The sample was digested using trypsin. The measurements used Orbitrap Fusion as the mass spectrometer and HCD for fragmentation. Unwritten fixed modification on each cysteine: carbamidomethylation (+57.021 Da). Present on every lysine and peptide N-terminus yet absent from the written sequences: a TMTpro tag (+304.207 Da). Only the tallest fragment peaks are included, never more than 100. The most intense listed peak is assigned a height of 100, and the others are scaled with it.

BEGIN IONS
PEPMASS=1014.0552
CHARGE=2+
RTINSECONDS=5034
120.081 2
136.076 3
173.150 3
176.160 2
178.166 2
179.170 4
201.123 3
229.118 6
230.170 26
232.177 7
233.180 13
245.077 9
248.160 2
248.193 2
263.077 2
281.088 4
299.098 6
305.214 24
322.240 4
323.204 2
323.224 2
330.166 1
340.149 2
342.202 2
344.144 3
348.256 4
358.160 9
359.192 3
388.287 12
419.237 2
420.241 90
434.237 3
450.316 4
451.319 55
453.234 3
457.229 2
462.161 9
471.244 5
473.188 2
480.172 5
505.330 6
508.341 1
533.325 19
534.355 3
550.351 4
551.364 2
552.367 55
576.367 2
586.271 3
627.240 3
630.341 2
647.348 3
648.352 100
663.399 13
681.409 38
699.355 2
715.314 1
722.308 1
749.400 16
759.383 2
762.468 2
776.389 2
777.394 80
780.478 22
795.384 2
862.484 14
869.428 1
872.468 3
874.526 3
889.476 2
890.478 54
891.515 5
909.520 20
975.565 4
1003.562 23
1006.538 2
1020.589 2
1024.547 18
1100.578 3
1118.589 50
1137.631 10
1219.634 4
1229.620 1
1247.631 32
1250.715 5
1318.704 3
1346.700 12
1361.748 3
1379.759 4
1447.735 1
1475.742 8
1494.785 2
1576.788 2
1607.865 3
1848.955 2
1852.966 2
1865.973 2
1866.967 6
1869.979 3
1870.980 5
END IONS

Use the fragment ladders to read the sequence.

Neutral precursor mass: 2026.096 Da, from m/z 1014.0552 at charge 2+.

y series, reading in from the C-terminus, initial value water plus a proton (19.018):
y1 451.319: +432.301 = K(+304.21)
y2 552.367: +101.048 = T
y3 681.409: +129.042 = E
y4 780.478: +99.069 = V
y5 909.520: +129.042 = E
y6 1024.547: +115.027 = D
y7 1137.631: +113.084 = L/I
y8 1250.715: +113.084 = L/I
y9 1379.759: +129.044 = E
y10 1494.785: +115.026 = D
y11 1607.865: +113.080 = L/I
MH+ exceeds the last y ion by 419.24, corresponding to D with the terminal +304.21

b ions, from the N-terminus, starting at a proton (1.007):
b1 420.241: +419.234 = D with the terminal +304.21
b2 533.325: +113.084 = L/I
b3 648.352: +115.027 = D
b4 777.394: +129.042 = E
b5 890.478: +113.084 = L/I
b6 1003.562: +113.084 = L/I
b7 1118.589: +115.027 = D
b8 1247.631: +129.042 = E
b9 1346.700: +99.069 = V
b10 1475.742: +129.042 = E
b11 1576.788: +101.046 = T
Beyond the last b ion, up to the whole peptide (MH+, less water): 432.30 = K(+304.21)

Match: DLDELLDEVETK, calculated mass 2026.097 Da. These steps cannot tell L from I.

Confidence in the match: very strong
Fragment assignments:
ion	m/z
b3	648.352
b1	420.241
b4	777.394
y2	552.367
y1	451.319
b5	890.478
b7	1118.589
y3	681.409
b8	1247.631
cleaved tag	305.214
b6	1003.562
y4	780.478
y5	909.520
b2	533.325
y6	1024.547
a4	749.400
a5	862.484
y3-H2O	663.399
b9	1346.700
y7	1137.631
internal LDE	358.160
internal DE	245.077
b10	1475.742
internal LD	229.118
a2	505.330
y8	1250.715
y5-H2O	891.515
internal LDEL	471.244
a6	975.565
y9	1379.759
a8	1219.634
y9-H2O	1361.748
y11	1607.865
b7-H2O	1100.578
internal DEV	344.144
b5-H2O	872.468
internal LD-CO	201.123
y2-H2O	534.355
a9	1318.704
internal LDE-H2O	340.149
internal DEVE	473.188
b11	1576.788
internal LLD	342.202
y6-H2O	1006.538
y10	1494.785
b3-H2O	630.341
b4-H2O	759.383
y4-H2O	762.468
internal LDEV	457.229
b8-H2O	1229.620
internal VET	330.166